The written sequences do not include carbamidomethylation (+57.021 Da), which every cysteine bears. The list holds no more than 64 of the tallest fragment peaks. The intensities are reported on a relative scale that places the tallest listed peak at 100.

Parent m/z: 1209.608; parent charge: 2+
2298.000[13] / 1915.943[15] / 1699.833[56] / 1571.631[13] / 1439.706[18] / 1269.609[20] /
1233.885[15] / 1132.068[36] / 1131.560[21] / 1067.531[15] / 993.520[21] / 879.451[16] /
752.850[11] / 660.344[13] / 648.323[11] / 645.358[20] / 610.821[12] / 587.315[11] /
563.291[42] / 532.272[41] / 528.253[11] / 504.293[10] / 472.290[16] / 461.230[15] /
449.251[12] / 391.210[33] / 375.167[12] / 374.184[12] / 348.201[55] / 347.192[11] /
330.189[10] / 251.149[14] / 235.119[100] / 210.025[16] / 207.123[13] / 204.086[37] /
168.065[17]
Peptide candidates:
  (carb)-LPHLTNPYAVAMTSYALANAEK | low
Fragment annotation: 347.192 -> y3 | 461.230 -> y4 | 532.272 -> y5 | 645.358 -> y6 | 879.451 -> y8 | 1067.531 -> y10 | 1269.609 -> y12 | 1439.706 -> y14 | 1699.833 -> y16 | 1131.560 -> y21++ | 391.210 -> b3 | 504.293 -> b4 | 610.821 -> b11++ | 348.201 -> int PHL | 375.167 -> int NPY | 449.251 -> int PHLT | 563.291 -> int PHLTN | 660.344 -> int PHLTNP | 1132.068 -> y21++ iso1

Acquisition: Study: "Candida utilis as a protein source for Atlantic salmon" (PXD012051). In terms of species, the sample is from Salmo salar. Plasma diluted to 40 µg protein, in-solution trypsin digestion, ZipTip C18 cleanup; nanoLC on 50 cm Acclaim PepMap C18 coupled to Q Exactive, DDA top-10 HCD, label-free MS1 quantification with MaxQuant. The proteins were cleaved with trypsin. Instrument of acquisition: Q Exactive.